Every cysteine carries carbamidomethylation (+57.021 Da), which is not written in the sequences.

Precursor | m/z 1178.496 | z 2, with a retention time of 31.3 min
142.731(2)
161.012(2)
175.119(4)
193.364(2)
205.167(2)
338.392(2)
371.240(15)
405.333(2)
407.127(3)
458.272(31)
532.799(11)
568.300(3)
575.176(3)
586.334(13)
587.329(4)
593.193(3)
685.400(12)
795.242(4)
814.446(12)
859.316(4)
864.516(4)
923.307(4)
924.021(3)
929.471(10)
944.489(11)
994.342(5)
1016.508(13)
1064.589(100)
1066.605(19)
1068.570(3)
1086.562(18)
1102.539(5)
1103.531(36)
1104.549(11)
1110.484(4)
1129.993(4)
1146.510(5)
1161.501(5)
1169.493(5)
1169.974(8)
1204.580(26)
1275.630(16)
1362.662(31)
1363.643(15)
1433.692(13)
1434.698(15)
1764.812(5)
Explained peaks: y(1) (175.119) | y(3) (371.240) | y(4) (458.272) | y(5) (586.334) | y(6) (685.400) | y(7) (814.446) | y(8) (929.471) | y(9) (1016.508) | y(10) (1103.531) | y(11) (1204.580) | y(12) (1275.630) | y(13) (1362.662) | y(14) (1433.692) | b(4) (407.127) | b(6) (593.193) | b(8) (795.242) | b(9) (923.307) | b(10) (994.342) | b(6)-H2O (575.176) | prec-H2O++ (1169.493) | prec-NH3++ (1169.974) | y(14) 13C (1434.698)
Peptide call: M(+15.99)GSDGESDQASATSSDEVQSPVR
Assignment confidence: high, 99%
Mods: oxidation on M1
Elemental formula: C90H146N28O44S
Intensity explained: 54%
From protein: Cyclin-dependent kinase 16 (CDK16, Q00536)
Protein positions: 76-98
Taxon: Homo sapiens
Precursor neutral mass: 2354.977 Da
Residues whose order the peaks leave open: M1-D4, G5-E6, S7-D8, P21-V22

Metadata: Origin (species): Homo sapiens. Proteolysis: trypsin. Peptides were fragmented with HCD.